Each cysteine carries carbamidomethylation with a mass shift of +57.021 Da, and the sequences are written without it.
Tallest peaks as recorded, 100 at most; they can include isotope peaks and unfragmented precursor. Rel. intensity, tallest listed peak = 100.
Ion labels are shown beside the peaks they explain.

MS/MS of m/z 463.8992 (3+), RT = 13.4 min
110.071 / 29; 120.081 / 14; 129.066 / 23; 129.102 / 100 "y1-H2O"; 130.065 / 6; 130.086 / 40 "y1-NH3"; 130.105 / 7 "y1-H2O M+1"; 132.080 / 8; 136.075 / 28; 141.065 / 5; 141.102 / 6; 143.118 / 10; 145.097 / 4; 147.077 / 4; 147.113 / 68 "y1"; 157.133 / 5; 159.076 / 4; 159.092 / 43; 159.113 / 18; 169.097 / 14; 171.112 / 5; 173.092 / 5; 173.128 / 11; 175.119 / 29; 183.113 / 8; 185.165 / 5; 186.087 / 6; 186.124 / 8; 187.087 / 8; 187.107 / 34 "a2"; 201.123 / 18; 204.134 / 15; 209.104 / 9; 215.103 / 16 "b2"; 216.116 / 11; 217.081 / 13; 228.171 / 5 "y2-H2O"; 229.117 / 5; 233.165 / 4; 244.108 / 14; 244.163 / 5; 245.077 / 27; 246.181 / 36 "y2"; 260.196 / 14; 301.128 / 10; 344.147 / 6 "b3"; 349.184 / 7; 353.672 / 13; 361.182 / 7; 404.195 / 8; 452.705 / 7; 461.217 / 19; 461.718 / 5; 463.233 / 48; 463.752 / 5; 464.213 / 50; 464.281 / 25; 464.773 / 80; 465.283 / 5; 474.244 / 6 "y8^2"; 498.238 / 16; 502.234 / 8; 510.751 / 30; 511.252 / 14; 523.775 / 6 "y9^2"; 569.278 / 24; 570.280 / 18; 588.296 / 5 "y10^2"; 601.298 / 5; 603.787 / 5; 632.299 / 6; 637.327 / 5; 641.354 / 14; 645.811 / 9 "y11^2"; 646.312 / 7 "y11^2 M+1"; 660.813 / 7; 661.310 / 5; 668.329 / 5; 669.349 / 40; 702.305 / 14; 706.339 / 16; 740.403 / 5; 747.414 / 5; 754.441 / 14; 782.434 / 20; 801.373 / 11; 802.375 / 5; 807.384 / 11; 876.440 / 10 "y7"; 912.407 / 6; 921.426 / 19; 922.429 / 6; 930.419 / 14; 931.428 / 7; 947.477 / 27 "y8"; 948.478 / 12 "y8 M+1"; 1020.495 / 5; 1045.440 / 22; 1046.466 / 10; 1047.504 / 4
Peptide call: VDEVAEERTDVK (prob. 99%)
Elemental formula: C57H96N16O24
Error: -1.8 ppm
Intensity explained: 26%
Backbone bonds with an ion: 7 of 11
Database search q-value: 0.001
Observed mass: 1388.676 Da
Peptide ends: one end was not made by the enzyme
Order not fixed by the main ion series: E6-D10

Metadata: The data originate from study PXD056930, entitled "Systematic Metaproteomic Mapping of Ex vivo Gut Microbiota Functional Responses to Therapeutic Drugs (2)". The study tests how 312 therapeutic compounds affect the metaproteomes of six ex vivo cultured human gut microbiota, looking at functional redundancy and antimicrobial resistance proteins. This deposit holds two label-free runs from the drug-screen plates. Conditions of this sample: organism: human gut metagenome; material: feces (ex vivo cultured gut microbiota). The proteins were cleaved with trypsin. Fragmentation was carried out by HCD, with Orbitrap Exploris 480 as the instrument.